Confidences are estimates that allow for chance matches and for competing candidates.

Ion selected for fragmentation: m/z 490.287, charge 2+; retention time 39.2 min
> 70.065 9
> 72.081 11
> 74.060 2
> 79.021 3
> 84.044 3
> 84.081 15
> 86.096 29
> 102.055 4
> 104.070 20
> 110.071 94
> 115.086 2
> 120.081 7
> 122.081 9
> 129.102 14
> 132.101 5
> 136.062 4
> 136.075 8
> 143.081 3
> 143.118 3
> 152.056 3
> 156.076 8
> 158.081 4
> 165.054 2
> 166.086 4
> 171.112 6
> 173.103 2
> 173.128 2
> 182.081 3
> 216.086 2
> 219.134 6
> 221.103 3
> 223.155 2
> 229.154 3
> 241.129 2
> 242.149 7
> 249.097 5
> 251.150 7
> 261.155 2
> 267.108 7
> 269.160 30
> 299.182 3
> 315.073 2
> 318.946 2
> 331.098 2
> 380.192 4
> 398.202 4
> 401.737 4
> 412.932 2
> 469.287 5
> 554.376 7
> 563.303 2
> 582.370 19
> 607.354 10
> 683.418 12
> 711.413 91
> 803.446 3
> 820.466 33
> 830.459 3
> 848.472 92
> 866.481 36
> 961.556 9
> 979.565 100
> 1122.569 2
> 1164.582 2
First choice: AARVAIEHL [secure]
Modifications: none | Theoretical neutral mass: 978.5611 Da | Bonds covered: 6 of 8 | Protein match: T-complex protein 1 subunit epsilon (CCT5, P48643) | Residues: 140-148 | Observed mass: 978.559 Da | Order taken from the database: V4-A5
Peak identities:
> 70.065 9 none
> 72.081 11 V immonium
> 74.060 2 none
> 79.021 3 none
> 84.044 3 E-H2O immonium
> 84.081 15 none
> 86.096 29 L/I immonium
> 102.055 4 E immonium
> 104.070 20 none
> 110.071 94 H immonium
> 115.086 2 a2
> 120.081 7 none
> 122.081 9 none
> 129.102 14 none
> 132.101 5 y1
> 136.062 4 none
> 136.075 8 none
> 143.081 3 b2
> 143.118 3 int(VA-CO)
> 152.056 3 none
> 156.076 8 none
> 158.081 4 none
> 165.054 2 none
> 166.086 4 none
> 171.112 6 int(VA)
> 173.103 2 none
> 173.128 2 none
> 182.081 3 none
> 216.086 2 none
> 219.134 6 none
> 221.103 3 none
> 223.155 2 none
> 229.154 3 none
> 241.129 2 none
> 242.149 7 none
> 249.097 5 int(EH-H2O)
> 251.150 7 y2-H2O
> 261.155 2 none
> 267.108 7 int(EH)
> 269.160 30 y2
> 299.182 3 b3
> 315.073 2 none
> 318.946 2 none
> 331.098 2 none
> 380.192 4 y3-H2O
> 398.202 4 y3
> 401.737 4 none
> 412.932 2 none
> 469.287 5 b5
> 554.376 7 a6
> 563.303 2 none
> 582.370 19 b6
> 607.354 10 none
> 683.418 12 a7
> 711.413 91 b7
> 803.446 3 none
> 820.466 33 y7-NH3
> 830.459 3 b8-H2O
> 848.472 92 b8
> 866.481 36 none
> 961.556 9 none
> 979.565 100 parent
> 1122.569 2 none
> 1164.582 2 none

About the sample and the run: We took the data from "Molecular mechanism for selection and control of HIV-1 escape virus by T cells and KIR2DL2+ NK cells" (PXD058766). Species in the dataset: Homo sapiens and Human immunodeficiency virus 1. Sample conditions: strain: CD4.221-C*12:02; material: B lymphoblastoid cells; treatment: HIV-1 NL4-3 infection; genotype: virus wild type; time: 3 days post infection; extract: HLA class I peptides (W6/32 immunoprecipitation); fraction: even fraction pool. No protease was added before measurement. MS used: Q Exactive HF.